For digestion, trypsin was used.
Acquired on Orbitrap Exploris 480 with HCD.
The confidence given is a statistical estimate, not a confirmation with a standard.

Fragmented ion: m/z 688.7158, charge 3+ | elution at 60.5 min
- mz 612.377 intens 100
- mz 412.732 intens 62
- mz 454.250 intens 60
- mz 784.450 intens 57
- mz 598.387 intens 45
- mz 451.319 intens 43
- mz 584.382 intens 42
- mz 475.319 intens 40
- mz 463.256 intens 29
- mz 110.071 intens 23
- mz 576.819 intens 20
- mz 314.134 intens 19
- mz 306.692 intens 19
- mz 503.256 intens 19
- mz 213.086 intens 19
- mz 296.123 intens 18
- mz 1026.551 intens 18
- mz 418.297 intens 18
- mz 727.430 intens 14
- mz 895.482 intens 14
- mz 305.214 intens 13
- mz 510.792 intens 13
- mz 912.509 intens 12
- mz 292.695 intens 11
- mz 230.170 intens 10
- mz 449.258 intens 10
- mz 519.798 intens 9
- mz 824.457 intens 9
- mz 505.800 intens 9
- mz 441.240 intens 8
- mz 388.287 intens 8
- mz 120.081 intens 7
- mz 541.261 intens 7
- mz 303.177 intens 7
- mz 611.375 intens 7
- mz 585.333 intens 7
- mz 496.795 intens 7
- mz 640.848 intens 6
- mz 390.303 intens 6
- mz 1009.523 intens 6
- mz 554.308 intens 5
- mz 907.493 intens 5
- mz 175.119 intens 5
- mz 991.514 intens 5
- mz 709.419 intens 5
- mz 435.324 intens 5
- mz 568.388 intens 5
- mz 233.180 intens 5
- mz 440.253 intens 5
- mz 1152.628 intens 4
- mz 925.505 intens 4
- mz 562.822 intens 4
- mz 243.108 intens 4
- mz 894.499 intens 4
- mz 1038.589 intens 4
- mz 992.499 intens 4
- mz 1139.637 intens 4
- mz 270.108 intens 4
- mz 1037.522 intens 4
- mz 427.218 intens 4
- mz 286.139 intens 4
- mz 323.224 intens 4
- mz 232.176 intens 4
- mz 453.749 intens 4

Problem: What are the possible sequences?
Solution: {"(tmtpro)-LGHPDTLNQGEFK(tmtpro)": 0.99}

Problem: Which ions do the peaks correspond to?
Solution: 612.377 [b3]; 412.732 [b5^2]; 454.250 [b6-H2O^2]; 784.450 [y4]; 598.387 [y2]; 451.319 [y1]; 584.382 [a3]; 475.319 [b2]; 463.256 [b6^2]; 110.071 [immonium H]; 576.819 [b8^2]; 314.134 [int. PDT]; 306.692 [b3^2]; 213.086 [int. PD]; 296.123 [int. PDT-H2O]; 1026.551 [y6]; 418.297 [b1]; 727.430 [y3]; 895.482 [y5-NH3]; 305.214 [cleaved tag]; 510.792 [b7-H2O^2]; 912.509 [y5]; 519.798 [b7^2]; 824.457 [b5]; 120.081 [immonium F]; 541.261 [int. PDTLN]; 640.848 [b9^2]; 390.303 [a1]; 1009.523 [y6-NH3]; 907.493 [b6-H2O]; 709.419 [y3-H2O]; 1152.628 [b8]; 925.505 [b6]; 243.108 [int. NQ]; 894.499 [y5-H2O]; 1038.589 [b7]; 1139.637 [y7]; 427.218 [int. PDTL]

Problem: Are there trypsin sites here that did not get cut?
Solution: Zero missed sites.